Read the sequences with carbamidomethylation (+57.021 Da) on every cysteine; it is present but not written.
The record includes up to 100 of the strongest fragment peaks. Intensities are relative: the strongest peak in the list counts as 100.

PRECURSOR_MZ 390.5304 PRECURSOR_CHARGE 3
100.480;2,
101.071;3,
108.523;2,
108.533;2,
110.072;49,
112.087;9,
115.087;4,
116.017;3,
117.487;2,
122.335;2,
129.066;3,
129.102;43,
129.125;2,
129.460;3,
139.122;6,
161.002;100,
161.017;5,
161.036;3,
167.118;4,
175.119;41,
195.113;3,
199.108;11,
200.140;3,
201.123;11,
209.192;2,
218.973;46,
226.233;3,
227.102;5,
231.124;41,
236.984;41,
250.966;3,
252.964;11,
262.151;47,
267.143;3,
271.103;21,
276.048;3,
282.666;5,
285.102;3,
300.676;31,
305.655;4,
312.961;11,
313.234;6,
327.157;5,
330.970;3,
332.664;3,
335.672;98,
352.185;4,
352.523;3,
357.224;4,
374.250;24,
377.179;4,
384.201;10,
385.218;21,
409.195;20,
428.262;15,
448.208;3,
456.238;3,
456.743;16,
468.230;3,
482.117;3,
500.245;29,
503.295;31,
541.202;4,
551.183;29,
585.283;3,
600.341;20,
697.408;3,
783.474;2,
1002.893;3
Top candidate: DLRDHRDSR
Probability: 0.99
Modified residues: none
Formula: C45H76N20O17
Precursor mass error: -0.3 ppm
Share of listed intensity explained: 35%
Bonds covered: 6 of 8
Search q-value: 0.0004
Protein: Nuclear receptor coactivator 5 (NCOA5, Q9HCD5)
Organism: Homo sapiens
Order taken from the database: D1-R3
Annotated peaks: 110.072 imm H; 112.087 imm R-NH3; 175.119 y1; 201.123 a2; 262.151 y2; 267.143 y4^2; 327.157 y5-NH3^2; 335.672 y5^2; 357.224 a3; 377.179 y3; 385.218 b3; 409.195 internal RDH; 500.245 b4

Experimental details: Sample organism: Homo sapiens. The sample: run type: fraction series; material: kidney cortex biopsy, pooled; fraction: gel slice 11. Cleaved with trypsin. Instrument for these spectra: Q Exactive HF.